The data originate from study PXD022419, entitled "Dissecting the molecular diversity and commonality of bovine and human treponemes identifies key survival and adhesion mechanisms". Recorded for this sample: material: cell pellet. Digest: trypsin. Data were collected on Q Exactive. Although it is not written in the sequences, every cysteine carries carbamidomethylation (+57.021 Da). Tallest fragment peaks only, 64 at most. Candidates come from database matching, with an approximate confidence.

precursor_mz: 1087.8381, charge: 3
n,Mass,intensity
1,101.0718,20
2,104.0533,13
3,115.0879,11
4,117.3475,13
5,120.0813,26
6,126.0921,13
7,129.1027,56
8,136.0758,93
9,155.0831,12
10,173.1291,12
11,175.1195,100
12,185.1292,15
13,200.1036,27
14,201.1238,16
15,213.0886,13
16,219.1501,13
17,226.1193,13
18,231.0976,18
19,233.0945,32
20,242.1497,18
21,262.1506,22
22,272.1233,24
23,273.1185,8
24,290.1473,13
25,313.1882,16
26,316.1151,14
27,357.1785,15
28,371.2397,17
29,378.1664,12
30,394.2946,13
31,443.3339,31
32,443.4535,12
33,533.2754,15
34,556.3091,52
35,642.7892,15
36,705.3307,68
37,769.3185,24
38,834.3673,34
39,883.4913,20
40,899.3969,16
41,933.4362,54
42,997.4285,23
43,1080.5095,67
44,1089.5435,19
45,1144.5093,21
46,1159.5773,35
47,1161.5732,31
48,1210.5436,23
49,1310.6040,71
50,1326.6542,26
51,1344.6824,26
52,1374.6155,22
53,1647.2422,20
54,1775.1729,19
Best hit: VGKDGVIDVDEAQTMETVTEFVEGM[Oxidation]QFDR - fairly confident, 90%
Mods: oxidation on M25; Molecular formula: C138H217N35O52S2; Share of listed intensity explained: 48%; Backbone bonds with an ion: 9 of 28; Protein: Chaperonin GroEL (groL, A0A0B7GQ81); Location: 168-196; Measured neutral mass: 3260.492 Da; Residues whose order the peaks leave open: V1-V6, I7-V9, D10-Q13, T14-V18, T19-E20, V22-E23, G24-F27
Assigned peaks: immonium Q 101.0718 | immonium M 104.0533 | immonium F 120.0813 | a_2 129.1027 | y_1 175.1195 | internal DGV 272.1233 | y_2-NH3 273.1185 | y_2 290.1473 | internal DEA 316.1151 | internal TEF 378.1664 | b_6 556.3091 | y_6-CH4SO 705.3307 | y_6 769.3185 | b_9 883.4913 | y_8 997.4285 | y_9-CH4SO 1080.5095 | y_9 1144.5093 | y_11-CH4SO 1310.6040 | b_13 1326.6542 | y_11 1374.6155